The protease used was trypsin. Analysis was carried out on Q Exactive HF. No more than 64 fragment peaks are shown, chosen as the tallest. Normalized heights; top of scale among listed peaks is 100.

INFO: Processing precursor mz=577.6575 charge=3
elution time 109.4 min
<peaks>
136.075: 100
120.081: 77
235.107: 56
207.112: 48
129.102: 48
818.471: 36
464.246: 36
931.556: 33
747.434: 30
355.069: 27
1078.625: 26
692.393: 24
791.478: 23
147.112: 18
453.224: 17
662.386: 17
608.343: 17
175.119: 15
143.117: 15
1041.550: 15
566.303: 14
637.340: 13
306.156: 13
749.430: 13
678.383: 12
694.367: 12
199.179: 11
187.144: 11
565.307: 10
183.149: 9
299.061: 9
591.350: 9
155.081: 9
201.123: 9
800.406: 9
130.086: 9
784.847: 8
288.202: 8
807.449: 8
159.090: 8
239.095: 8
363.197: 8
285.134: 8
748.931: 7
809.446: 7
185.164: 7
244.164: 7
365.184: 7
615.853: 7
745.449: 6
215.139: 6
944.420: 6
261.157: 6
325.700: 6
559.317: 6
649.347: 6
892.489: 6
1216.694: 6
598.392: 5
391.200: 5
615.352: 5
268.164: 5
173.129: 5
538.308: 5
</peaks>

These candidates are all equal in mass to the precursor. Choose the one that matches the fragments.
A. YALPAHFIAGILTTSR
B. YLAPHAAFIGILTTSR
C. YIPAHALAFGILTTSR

Answer: A (YALPAHFIAGILTTSR). Number of matched b and y ions: 13 for A, 7 for B and 6 for C.

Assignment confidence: 0.99
Identified fragments: 120.081 -> imm F, 136.075 -> imm Y, 175.119 -> y1, 187.144 -> internal LT-CO, 207.112 -> a2, 215.139 -> internal LT, 235.107 -> b2, 261.157 -> internal FI, 285.134 -> internal HF, 306.156 -> internal PAH, 363.197 -> y3, 453.224 -> internal PAHF, 464.246 -> y4, 559.317 -> y5-H2O, 566.303 -> internal PAHFI, 608.343 -> y11++, 637.340 -> internal PAHFIA, 692.393 -> y13++, 747.434 -> y7, 748.931 -> y14++, 749.430 -> y14++ 13C, 800.406 -> b7, 818.471 -> y8, 931.556 -> y9, 1041.550 -> b10, 1078.625 -> y10